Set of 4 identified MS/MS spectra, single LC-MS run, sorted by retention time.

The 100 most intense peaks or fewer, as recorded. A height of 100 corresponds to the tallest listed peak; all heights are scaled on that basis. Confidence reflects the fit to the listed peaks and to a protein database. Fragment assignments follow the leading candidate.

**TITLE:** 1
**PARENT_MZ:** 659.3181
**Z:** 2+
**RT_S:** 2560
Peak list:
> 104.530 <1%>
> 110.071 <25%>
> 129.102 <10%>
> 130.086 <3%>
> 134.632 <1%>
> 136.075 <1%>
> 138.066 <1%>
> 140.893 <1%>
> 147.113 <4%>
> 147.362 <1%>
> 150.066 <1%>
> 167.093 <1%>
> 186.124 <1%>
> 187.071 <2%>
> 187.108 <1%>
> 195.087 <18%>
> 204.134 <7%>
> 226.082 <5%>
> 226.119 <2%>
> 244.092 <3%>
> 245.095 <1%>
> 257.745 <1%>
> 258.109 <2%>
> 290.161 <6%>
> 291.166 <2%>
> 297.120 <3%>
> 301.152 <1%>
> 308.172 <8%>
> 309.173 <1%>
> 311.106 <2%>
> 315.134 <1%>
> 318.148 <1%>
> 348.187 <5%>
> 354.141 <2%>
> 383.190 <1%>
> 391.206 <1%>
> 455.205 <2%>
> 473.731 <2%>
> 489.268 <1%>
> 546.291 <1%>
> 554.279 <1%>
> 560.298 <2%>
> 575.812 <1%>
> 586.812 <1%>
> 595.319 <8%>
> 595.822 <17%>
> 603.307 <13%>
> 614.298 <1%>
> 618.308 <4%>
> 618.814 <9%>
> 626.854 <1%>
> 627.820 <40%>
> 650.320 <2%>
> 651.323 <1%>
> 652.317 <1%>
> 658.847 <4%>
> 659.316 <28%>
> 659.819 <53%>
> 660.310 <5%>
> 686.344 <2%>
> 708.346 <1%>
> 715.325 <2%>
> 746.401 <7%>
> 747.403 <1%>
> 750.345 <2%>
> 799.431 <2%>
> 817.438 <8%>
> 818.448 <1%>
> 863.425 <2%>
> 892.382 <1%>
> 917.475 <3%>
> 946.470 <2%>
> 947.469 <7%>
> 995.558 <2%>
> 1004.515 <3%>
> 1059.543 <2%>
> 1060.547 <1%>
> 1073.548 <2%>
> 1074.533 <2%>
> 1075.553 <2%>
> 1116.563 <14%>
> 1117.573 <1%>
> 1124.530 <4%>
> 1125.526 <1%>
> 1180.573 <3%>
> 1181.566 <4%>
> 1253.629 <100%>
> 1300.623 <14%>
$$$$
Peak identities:
* 147.113 = y1 +K
* 204.134 = y2 +G
* 348.187 = y4 +GS
* 546.291 = y6 +PT
* 603.307 = y7 +G
* 750.345 = y8 +M(ox)
* 863.425 = y9 +L
* 1180.573 = y12 +GLM(ox)
* 195.087 = b2 +HG
* 308.172 = b3 +L
* 455.205 = b4 +M(ox)
* 715.325 = b6 +LM(ox)
* 129.102 = y1-H2O
* 130.086 = y1-NH3
* 186.124 = y2-H2O
* 187.108 = y2-NH3
* 686.344 = y8-CH4SO
* 799.431 = y9-CH4SO
* 946.470 = y10-CH4SO
* 1059.543 = y11-CH4SO
* 1116.563 = y12-CH4SO
* 290.161 = b3-H2O
* 391.206 = b4-CH4SO
* 651.323 = b6-CH4SO
* 708.346 = b7-CH4SO
* 167.093 = a2
* 659.316 = prec++
* 318.148 = int GLM(ox)
* 110.071 = imm(H)
* 291.166 = b3-H2O isotope
* 309.173 = b3 isotope
* 1060.547 = y11-CH4SO isotope
* 1117.573 = y12-CH4SO isotope
What it could be: {"HGLM(ox)LM(ox)GPTGSGK": "99%"}
Explained intensity: 34%
Cleavages seen: 10 of 12
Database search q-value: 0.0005

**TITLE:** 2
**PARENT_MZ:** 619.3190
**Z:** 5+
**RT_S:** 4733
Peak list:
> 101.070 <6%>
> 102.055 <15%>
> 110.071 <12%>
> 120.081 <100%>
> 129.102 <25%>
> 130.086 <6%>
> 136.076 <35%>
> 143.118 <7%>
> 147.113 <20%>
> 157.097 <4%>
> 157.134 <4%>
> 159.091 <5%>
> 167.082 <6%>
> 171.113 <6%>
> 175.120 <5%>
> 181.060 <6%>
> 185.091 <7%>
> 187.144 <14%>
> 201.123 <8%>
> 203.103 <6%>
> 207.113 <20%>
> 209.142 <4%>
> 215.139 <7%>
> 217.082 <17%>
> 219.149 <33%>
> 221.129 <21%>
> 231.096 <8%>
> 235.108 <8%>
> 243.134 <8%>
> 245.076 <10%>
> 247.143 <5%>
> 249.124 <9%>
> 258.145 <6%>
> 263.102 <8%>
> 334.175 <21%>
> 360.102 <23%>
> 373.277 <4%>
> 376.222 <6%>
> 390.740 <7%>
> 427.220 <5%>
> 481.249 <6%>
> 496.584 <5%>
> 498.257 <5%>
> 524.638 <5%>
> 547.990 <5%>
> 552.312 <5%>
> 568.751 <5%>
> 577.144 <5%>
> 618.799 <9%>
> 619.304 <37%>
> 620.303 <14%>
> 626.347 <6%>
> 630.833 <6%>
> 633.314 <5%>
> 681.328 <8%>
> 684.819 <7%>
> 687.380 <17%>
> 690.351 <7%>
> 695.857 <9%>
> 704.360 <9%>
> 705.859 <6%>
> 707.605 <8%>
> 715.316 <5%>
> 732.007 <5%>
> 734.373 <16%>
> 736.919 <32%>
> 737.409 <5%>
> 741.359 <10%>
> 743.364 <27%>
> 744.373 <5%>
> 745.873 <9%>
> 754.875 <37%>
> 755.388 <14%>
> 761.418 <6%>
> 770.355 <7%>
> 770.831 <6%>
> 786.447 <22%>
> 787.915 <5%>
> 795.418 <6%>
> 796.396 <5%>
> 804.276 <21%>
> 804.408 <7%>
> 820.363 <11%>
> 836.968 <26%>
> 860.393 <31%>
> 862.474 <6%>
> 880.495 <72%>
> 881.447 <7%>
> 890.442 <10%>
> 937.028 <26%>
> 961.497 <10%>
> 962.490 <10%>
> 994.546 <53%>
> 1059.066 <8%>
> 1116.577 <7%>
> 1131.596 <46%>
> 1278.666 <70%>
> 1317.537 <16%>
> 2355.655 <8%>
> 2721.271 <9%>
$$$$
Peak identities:
* 147.113 = y1 +K
* 376.222 = y3 +TQ
* 633.314 = y5 +EQ
* 761.418 = y6 +K
* 890.442 = y7 +E
* 961.497 = y8 +A
* 481.249 = y8++
* 1131.596 = y10 +GL
* 1278.666 = y11 +F
* 704.360 = y12++ +E
* 754.875 = y13++ +T
* 804.408 = y14++ +V
* 249.124 = b2 +TF
* 860.393 = b7
* 743.364 = b13++
* 129.102 = y1-H2O
* 130.086 = y1-NH3
* 258.145 = y2-NH3
* 630.833 = y11-H2O++
* 695.857 = y12-NH3++
* 745.873 = y13-H2O++
* 795.418 = y14-H2O++
* 796.396 = b7-CH4SO
* 734.373 = b13-H2O++
* 221.129 = a2
* 427.220 = int PSIE
* 498.257 = int PSIEA
* 101.070 = imm(Q)
* 102.055 = imm(E)
* 110.071 = imm(H)
* 120.081 = imm(F)
What it could be: {"TFM(ox)DHVLKPSIEAVTEFGLAEKEQTQK": "99%"}
Explained intensity: 40%
Cleavages seen: 13 of 26
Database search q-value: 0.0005

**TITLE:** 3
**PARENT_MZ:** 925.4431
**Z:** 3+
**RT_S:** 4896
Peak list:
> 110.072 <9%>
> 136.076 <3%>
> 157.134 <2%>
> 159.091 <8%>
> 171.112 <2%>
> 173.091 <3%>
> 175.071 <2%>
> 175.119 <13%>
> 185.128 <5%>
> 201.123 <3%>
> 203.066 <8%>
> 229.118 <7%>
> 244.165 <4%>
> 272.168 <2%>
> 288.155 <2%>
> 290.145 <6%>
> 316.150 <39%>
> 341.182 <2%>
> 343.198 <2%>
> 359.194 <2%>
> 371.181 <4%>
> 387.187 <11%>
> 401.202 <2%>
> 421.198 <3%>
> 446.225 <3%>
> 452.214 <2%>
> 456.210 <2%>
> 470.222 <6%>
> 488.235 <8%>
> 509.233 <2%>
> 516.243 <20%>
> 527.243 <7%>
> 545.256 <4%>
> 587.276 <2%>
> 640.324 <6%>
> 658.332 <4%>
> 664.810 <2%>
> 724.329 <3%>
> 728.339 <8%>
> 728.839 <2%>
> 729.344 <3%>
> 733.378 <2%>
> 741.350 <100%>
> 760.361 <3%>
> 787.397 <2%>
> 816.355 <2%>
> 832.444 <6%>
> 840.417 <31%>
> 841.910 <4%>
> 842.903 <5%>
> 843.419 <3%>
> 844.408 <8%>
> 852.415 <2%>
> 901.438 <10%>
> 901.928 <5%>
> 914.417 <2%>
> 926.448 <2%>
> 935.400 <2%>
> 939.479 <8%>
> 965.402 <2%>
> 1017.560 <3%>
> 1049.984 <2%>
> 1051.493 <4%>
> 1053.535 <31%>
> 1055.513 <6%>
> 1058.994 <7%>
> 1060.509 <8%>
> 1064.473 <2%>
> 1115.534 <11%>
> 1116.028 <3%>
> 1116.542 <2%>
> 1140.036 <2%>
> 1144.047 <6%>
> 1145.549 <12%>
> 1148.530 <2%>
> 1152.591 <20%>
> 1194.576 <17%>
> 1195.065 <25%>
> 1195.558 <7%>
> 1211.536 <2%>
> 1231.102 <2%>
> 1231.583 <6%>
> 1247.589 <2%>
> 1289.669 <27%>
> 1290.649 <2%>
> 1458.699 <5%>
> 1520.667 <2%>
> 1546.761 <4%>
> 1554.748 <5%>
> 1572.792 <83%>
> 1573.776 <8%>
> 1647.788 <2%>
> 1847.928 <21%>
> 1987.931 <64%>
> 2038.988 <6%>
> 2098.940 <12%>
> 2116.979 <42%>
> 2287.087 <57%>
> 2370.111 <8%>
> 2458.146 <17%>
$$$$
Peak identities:
* 175.119 = y1 +R
* 290.145 = y2 +D
* 516.243 = y4 +PE
* 741.350 = y6 +PQ
* 371.181 = y6++
* 840.417 = y7 +V
* 939.479 = y8 +V
* 1053.535 = y9 +N
* 1152.591 = y10 +V
* 1289.669 = y11 +H
* 1572.792 = y13 +PW
* 844.408 = y14++ +D
* 901.438 = y15++ +N
* 1987.931 = y16 +W
* 2116.979 = y17 +E
* 1058.994 = y17++
* 1115.534 = y18++ +L
* 2287.087 = y19 +G
* 1144.047 = y19++
* 1194.576 = y20++ +T
* 203.066 = b2 +SD
* 316.150 = b3 +L
* 387.187 = b4 +A
* 488.235 = b5 +T
* 545.256 = b6 +G
* 658.332 = b7 +L
* 724.329 = y6-NH3
* 1458.699 = y12-NH3
* 2098.940 = y17-H2O
* 1049.984 = y17-H2O++
* 2370.111 = y20-H2O
* 470.222 = b5-H2O
* 527.243 = b6-H2O
* 640.324 = b7-H2O
* 175.071 = a2
* 288.155 = a3
* 359.194 = a4
* 157.134 = int LA-CO
* 171.112 = int GL
* 173.091 = int AT
* 185.128 = int LA
* 201.123 = int DL-CO
* 229.118 = int DL
* 343.198 = int LATG
* 401.202 = int DLAT
* 421.198 = int PWH
* 452.214 = int PQPE
* 733.378 = int PWHVNV
* 110.072 = imm(H)
* 159.091 = imm(W)
* 1116.028 = y18++ isotope
What it could be: {"SDLATGLEWNDPWHVNVVPQPEDR": "99%"}
Explained intensity: 77%
Cleavages seen: 19 of 23
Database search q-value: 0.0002

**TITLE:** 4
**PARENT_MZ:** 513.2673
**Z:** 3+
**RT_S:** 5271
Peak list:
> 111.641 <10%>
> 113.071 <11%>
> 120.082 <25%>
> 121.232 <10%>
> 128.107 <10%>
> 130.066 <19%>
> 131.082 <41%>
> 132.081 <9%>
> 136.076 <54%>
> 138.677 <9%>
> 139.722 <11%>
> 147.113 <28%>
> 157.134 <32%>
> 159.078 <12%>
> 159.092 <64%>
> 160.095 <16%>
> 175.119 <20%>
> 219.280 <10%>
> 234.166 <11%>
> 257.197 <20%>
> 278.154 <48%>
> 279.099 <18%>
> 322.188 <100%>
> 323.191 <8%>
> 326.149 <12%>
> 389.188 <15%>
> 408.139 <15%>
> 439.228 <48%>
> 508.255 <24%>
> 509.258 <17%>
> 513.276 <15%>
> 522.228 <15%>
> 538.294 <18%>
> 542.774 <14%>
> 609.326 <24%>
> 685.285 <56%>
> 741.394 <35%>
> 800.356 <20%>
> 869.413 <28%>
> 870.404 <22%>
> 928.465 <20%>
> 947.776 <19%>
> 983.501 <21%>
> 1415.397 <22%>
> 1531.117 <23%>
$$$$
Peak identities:
* 147.113 = y1 +K
* 278.154 = y2 +M
* 522.228 = y4 +DE
* 685.285 = y5 +Y
* 869.413 = y7 +AL
* 159.078 = b2 +GT
* 389.188 = y3-H2O
* 326.149 = b5-H2O
* 439.228 = b6-H2O
* 538.294 = b7-H2O
* 131.082 = a2
* 136.076 = imm(Y)
What it could be: {"GTGGALVLALYDEMK": "90%"}
Explained intensity: 35%
Cleavages seen: 6 of 14
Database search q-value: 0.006

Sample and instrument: Source species: Drosophila melanogaster. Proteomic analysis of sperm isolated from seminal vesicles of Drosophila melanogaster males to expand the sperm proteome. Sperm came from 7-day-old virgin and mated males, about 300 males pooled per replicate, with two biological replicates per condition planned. Experimental condition: strain: w1118; material: sperm from seminal vesicles; time: 7 days old; medium: cornmeal medium. Digested with trypsin. The experiment used Q Exactive as its mass spectrometer.